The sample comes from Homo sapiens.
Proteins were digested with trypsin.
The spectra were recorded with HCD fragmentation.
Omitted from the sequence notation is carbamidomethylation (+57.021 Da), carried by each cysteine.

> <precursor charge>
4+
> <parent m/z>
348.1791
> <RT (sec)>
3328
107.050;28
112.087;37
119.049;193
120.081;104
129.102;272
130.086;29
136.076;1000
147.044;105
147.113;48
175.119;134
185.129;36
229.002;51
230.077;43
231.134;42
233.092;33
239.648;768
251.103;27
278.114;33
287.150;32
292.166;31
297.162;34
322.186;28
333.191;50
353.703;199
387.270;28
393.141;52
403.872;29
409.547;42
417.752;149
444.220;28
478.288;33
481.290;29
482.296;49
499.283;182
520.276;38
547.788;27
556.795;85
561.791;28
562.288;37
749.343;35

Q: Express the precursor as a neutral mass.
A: The neutral mass is 1388.687 Da, from (m/z − 1.00728) × 4.

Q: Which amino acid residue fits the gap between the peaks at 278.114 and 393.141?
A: A gap of 115.027 fits aspartate (D), residue mass 115.027.

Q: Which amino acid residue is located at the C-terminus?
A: R (arginine).

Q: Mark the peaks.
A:
- y1, 175.119
- y3, 478.288
- y3²⁺, 239.648
- y4²⁺, 297.162
- y5²⁺, 353.703
- y6²⁺, 417.752
- y7²⁺, 499.283
- y7³⁺, 333.191
- y8²⁺, 556.795
- y9³⁺, 409.547
- b2, 278.114
- b3, 393.141
- y3-NH3²⁺, 231.134
- y8-H2O²⁺, 547.788
- int. ND, 230.077
- int. YK, 292.166
- int. DYKL, 520.276
- R-NH3 immonium, 112.087
- F immonium, 120.081
- Y immonium, 136.076

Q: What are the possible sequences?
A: YNDYKLDFRR
Estimated confidence: 99%

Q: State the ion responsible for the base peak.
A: Peak m/z 136.076 -> Y immonium: the immonium ion of tyrosine.

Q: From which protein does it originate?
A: Serrate RNA effector molecule homolog (SRRT, Q9BXP5), residues 172 to 181.

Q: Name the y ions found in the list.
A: y1, y3, y4, y5, y6, y7, y8 and y9.